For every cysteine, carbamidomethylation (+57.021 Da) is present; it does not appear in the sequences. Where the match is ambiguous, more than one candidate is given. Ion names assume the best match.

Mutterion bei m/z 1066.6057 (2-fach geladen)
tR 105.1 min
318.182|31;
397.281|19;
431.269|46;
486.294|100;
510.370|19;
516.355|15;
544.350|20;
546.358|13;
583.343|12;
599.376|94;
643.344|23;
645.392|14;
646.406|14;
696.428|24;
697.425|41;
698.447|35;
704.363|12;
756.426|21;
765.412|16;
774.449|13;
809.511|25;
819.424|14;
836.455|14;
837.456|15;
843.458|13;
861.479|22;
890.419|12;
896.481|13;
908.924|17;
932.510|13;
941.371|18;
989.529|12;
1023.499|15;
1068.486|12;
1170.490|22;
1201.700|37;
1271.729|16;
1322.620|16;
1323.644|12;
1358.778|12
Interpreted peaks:
mz,ion
486.294,y4
599.376,y5
698.447,y6
1271.729,y13
1358.778,y14
318.182,b3
431.269,b4
544.350,b5
645.392,b6
774.449,b7
861.479,b8
932.510,b9
989.529,b10
756.426,b7-18
843.458,b8-18
516.355,a5
Candidate: FVAIITESAGGGAFLVLPLEK (very high, 99%)
Molecular formula: C101H162N22O28 | Calculated monoisotopic mass: 2131.1929 Da | Measured neutral mass: 2131.197 Da | Residues whose order the peaks leave open: F1-A3, G11-L15, P18-K21
Likely co-fragmented peptide: GIILIGEIGGNAEEAAAEYLK [z=2] - b4 397.281, b7 696.428, y7 765.412, b8 809.511, y9 1023.499, y13 1322.620

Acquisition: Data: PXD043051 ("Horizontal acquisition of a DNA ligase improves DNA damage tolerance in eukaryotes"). This sample is of Adineta vaga origin. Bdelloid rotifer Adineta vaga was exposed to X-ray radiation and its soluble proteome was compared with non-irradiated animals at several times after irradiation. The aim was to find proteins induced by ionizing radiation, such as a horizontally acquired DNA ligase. Sample details: material: whole animal soluble protein extract. The peptides come from proteins digested with trypsin. Measured on timsTOF Pro.